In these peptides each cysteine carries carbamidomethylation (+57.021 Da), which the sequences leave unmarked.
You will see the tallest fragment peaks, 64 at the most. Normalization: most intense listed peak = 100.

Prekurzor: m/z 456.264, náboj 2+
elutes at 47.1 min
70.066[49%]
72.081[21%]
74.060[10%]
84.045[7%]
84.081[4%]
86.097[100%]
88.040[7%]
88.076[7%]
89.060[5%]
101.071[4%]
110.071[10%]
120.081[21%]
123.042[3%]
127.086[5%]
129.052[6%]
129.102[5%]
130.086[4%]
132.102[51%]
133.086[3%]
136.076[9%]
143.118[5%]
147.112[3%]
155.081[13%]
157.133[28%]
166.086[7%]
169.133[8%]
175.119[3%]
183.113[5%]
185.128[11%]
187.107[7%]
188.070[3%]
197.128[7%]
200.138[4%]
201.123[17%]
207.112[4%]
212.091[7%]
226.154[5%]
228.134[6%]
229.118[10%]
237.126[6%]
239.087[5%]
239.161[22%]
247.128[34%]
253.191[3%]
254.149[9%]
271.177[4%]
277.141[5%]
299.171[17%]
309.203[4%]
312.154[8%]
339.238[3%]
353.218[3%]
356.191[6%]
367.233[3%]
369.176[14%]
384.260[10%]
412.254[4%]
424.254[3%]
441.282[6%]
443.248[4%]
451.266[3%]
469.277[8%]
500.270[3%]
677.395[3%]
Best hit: ALGGIGPVDL [firm]
Theoretical neutral mass: 910.5124 Da
Bonds covered: 6 of 9
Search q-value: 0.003
Order taken from the database: A1-L2, P7-V8
Fragment matches: immonium P 70.066, immonium V 72.081, immonium L/I 86.097, immonium D 88.040, int(GP-CO) 127.086, y1 132.102, int(GP) 155.081, a2 157.133, int(PV-CO) 169.133, b2 185.128, int(PV) 197.128, int(LGG) 228.134, y2-H2O 229.118, y2 247.128, int(GPV) 254.149, a4 271.177, b4 299.171, int(PVD) 312.154, int(IGPV) 367.233, int(GPVD) 369.176, a5 384.260, b5 412.254, a6 441.282, y4 443.248, b6-H2O 451.266, b6 469.277, y5 500.270

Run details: Proteins were digested with trypsin. Fragmentation by HCD.